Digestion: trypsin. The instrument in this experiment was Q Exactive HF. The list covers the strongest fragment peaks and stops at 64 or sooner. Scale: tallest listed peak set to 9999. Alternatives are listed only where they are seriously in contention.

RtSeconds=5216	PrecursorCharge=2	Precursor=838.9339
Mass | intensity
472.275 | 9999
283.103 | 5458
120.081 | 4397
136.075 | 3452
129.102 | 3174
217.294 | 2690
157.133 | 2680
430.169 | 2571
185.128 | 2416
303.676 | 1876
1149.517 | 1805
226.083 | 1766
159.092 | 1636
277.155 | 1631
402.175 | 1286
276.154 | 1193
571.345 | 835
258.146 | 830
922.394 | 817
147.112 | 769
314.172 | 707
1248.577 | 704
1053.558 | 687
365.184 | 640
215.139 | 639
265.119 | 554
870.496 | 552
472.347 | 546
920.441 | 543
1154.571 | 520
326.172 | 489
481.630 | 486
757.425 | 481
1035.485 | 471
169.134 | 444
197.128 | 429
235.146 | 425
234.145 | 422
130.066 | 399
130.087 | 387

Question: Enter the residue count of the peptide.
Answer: The peptide is 14 residues long.

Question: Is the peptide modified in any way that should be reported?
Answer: Nope.

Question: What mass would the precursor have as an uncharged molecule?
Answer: By the relation M = (m/z − 1.00728) × 2, M is 1675.853 Da.

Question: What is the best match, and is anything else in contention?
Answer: ALEYSDQLWVPVEK [99%]

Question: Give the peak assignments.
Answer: 129.102 y1-H2O | 130.087 y1-NH3 | 136.075 imm. Y | 147.112 y1 | 157.133 a2 | 159.092 imm. W | 169.134 int VP-CO | 185.128 b2 | 197.128 int VP | 258.146 y2-H2O | 276.154 y2 | 314.172 b3 | 326.172 int PVE | 472.275 y4 | 571.345 y5 | 757.425 y6 | 870.496 y7 | 920.441 b8